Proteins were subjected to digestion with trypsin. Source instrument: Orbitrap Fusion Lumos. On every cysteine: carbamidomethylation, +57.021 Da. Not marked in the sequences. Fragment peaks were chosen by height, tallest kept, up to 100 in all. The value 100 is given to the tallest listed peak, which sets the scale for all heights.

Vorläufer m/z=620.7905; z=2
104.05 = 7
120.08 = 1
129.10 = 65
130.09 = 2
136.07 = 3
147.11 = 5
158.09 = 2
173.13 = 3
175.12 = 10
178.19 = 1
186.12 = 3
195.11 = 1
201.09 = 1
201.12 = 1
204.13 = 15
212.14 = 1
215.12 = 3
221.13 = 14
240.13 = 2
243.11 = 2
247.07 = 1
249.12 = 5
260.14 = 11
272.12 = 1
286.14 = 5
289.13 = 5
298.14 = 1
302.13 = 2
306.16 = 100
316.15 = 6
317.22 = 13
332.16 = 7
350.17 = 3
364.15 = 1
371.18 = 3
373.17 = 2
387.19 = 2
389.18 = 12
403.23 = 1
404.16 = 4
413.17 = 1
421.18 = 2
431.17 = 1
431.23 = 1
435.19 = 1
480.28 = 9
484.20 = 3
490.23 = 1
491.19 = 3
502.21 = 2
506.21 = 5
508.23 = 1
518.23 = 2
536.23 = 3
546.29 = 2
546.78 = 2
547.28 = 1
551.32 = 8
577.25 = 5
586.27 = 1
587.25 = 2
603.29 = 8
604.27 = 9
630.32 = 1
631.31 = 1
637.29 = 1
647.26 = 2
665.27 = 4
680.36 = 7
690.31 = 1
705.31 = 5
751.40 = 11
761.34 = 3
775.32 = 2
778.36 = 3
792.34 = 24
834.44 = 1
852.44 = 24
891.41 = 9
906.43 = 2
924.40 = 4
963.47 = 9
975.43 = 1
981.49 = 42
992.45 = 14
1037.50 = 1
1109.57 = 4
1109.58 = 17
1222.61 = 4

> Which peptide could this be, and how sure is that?
TFTVSQAGNCR - 99%

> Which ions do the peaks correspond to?
120.08  immonium F
158.09  y1-NH3
175.12  y1
221.13  a2
249.12  b2
289.13  y5++
332.16  b3-H2O
350.17  b3
431.23  b4-H2O
506.21  y4
577.25  y5
705.31  y6
775.32  y7-NH3
792.34  y7
891.41  y8
906.43  b9
975.43  y9-NH3
992.45  y9

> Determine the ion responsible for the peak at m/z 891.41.
Peak m/z 891.41 -> y8: the last 8 residues (VSQAGNCR), charge 1+.